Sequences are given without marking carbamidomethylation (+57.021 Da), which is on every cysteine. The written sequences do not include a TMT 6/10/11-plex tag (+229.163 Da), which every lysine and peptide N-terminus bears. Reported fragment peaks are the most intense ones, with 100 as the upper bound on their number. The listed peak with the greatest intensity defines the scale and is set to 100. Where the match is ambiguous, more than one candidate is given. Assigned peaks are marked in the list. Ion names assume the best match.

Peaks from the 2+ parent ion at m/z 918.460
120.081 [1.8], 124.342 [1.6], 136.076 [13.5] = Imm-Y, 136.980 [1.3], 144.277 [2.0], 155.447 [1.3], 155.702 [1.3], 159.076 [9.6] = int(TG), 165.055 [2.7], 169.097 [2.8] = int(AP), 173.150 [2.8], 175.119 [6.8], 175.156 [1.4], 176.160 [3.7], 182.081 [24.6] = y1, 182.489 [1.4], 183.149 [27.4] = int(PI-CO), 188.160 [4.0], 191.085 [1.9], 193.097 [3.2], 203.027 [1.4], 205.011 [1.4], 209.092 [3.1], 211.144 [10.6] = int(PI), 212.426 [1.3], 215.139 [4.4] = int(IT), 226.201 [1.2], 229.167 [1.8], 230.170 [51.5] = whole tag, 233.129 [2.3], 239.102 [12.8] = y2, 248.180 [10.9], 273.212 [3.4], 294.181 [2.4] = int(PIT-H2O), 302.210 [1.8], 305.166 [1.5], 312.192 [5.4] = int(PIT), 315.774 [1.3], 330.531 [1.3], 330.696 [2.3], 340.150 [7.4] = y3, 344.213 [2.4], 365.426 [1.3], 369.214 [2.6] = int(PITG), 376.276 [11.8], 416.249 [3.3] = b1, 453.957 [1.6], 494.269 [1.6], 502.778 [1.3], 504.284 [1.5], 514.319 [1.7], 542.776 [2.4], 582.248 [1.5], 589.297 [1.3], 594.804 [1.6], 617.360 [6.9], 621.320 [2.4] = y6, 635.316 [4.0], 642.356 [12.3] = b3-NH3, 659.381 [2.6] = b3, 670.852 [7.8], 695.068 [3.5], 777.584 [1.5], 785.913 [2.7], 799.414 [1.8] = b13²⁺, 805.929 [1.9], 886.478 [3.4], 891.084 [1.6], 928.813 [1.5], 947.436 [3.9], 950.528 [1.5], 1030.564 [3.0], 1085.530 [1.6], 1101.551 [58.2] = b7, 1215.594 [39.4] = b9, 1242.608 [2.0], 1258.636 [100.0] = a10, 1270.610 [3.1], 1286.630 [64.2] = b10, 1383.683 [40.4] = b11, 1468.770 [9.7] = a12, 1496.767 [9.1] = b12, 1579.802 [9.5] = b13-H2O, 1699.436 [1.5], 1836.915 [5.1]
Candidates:
- WSRPETDGGAPITGY (prob. 99%)
Modified residues: only the fixed ones
Precursor neutral mass: 1834.905 Da
Cleavage: one end was not made by the enzyme

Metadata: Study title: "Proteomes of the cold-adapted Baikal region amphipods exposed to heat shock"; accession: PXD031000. The sample: organism: Eulimnogammarus verrucosus; material: whole body; mixed conditions: heat shock (24.6 °C, 24 h), control 6 °C before and after exposition, pooled reference. Cleaved with trypsin. Instrument of acquisition: Q Exactive. Multiply charged fragments may be listed at their singly charged m/z, since the data were charge-deconvoluted.